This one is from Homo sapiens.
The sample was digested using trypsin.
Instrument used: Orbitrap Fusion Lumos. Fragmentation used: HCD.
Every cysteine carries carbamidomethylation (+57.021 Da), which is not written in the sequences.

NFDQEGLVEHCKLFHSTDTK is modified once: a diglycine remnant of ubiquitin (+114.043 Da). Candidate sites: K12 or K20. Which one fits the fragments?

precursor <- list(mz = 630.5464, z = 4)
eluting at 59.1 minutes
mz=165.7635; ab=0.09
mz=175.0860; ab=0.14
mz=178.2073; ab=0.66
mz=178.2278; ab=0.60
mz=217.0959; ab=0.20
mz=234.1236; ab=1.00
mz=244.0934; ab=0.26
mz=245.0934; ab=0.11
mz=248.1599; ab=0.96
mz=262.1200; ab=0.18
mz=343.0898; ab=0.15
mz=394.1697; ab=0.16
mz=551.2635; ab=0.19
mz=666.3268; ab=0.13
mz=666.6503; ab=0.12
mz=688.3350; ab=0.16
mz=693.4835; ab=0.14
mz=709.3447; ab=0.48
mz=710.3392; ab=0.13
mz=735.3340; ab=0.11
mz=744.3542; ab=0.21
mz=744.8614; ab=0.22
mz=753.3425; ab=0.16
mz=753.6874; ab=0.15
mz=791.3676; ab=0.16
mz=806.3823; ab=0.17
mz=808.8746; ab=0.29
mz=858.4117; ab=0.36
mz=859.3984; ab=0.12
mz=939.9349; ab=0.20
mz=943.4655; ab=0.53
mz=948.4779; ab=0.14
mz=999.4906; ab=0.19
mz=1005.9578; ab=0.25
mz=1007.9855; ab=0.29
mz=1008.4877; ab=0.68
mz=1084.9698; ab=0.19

The site is K12: NFDQEGLVEHCK(gg)LFHSTDTK. Take y2 at 248.1599, y5 at 551.2635 and y6 at 688.3350: this evidence fits K12 and not K20.

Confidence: 99%
Assignments: 234.12 -> a2 | 244.09 -> internal DQ | 245.09 -> b2-NH3 | 248.16 -> y2 | 262.12 -> b2 | 551.26 -> y5 | 688.34 -> y6 | 744.35 -> y11++ | 744.86 -> y11++ iso1 | 753.34 -> y18+++ | 808.87 -> y12++ | 858.41 -> y13++ | 943.47 -> y15++ | 948.48 -> y8 | 1007.99 -> y16++ | 1008.49 -> y16++ iso1